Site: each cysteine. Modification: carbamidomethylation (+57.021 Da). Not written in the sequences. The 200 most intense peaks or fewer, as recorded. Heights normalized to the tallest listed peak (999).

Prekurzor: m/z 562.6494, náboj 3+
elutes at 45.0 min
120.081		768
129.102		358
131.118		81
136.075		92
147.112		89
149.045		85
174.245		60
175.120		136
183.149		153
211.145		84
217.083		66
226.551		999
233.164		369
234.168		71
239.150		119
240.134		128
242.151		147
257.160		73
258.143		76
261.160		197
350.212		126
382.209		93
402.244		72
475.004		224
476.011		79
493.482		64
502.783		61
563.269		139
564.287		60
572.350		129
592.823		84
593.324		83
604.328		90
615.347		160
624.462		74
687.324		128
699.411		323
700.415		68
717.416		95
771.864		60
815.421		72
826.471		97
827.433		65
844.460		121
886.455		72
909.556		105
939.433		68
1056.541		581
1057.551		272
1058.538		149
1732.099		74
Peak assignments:
175.120,y1
402.244,y3
572.350,y5
844.460,y8
1056.541,y10
592.823,y11^2
261.160,b2
827.433,y8-NH3
233.164,a2
120.081,imm(F)
234.168,a2 isotope
593.324,y11^2 isotope
1057.551,y10 isotope
Top hit: LFLQKPDGSQGLVQR
Assignment confidence: almost certain
Chemical formula: C75H124N22O22 | Calculated monoisotopic mass: 1684.9261 Da | Mass error: +0.2 ppm | Bond coverage: 7 of 14 | Measured neutral mass: 1684.926 Da

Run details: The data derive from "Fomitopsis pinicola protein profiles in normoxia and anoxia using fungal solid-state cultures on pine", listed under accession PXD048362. Sample from Fomitopsis pinicola. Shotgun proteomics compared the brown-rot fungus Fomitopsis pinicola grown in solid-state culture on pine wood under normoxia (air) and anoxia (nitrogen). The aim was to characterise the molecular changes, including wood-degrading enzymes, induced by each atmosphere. Enzyme: trypsin. Analysis was carried out on Orbitrap Exploris 480.